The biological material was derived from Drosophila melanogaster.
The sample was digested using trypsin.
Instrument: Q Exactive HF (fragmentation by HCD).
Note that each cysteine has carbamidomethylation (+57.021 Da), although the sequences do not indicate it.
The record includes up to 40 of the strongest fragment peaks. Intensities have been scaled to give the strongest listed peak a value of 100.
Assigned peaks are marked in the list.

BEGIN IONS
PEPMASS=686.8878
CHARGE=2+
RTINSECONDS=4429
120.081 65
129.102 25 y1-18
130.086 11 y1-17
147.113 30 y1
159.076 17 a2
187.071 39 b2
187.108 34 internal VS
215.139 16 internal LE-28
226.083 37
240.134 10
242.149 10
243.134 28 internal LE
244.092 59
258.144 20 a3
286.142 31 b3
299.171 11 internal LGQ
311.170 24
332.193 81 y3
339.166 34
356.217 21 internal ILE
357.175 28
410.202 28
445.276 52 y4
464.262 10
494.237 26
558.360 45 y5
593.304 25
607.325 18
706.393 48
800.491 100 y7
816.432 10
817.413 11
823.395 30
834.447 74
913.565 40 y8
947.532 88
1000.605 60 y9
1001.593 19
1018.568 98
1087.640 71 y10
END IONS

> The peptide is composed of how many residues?
13 residues long.

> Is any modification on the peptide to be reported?
No reportable modification.

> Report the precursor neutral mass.
A neutral mass of 1371.761 Da follows from (m/z − 1.00728) × 2.

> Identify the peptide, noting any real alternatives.
ADVSSILEILGQK (0.99)

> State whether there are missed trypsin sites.
Missed cleavages: none.

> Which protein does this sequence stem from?
RH03361p (TpnC4, Q8SZM6), residues 32 to 44.

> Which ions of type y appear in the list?
y1, y3, y4, y5, y7, y8, y9 and y10.

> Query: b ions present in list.
b2 and b3.